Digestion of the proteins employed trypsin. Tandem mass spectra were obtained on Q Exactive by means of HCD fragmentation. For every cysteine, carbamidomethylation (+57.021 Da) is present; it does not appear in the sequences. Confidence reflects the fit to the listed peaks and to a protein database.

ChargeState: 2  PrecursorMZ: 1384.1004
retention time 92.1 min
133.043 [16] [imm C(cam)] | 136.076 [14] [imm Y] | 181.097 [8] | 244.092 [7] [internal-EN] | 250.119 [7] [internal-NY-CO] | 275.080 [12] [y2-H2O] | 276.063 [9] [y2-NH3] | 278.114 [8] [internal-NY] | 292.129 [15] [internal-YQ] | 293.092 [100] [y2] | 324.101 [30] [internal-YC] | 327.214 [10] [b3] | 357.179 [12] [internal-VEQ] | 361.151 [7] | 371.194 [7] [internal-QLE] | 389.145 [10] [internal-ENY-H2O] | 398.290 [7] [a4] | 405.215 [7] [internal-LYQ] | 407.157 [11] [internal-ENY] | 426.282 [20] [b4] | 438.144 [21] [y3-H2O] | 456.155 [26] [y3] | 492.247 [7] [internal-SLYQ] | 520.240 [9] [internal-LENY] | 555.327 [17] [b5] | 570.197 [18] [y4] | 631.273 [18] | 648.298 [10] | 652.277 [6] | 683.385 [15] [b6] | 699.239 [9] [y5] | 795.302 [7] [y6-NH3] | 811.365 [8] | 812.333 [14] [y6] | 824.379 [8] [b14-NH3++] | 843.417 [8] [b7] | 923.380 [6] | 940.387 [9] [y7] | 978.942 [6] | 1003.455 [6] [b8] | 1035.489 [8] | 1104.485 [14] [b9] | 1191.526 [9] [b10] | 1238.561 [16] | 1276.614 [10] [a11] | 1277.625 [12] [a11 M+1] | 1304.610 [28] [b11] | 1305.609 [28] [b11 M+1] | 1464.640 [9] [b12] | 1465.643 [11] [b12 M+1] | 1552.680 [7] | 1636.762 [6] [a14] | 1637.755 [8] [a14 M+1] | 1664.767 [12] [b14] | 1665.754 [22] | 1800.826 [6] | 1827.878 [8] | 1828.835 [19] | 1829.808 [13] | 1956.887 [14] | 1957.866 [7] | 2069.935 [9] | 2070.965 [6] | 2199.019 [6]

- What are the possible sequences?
  RGIVEQCCTSICSLYQLENYCN, probability 0.99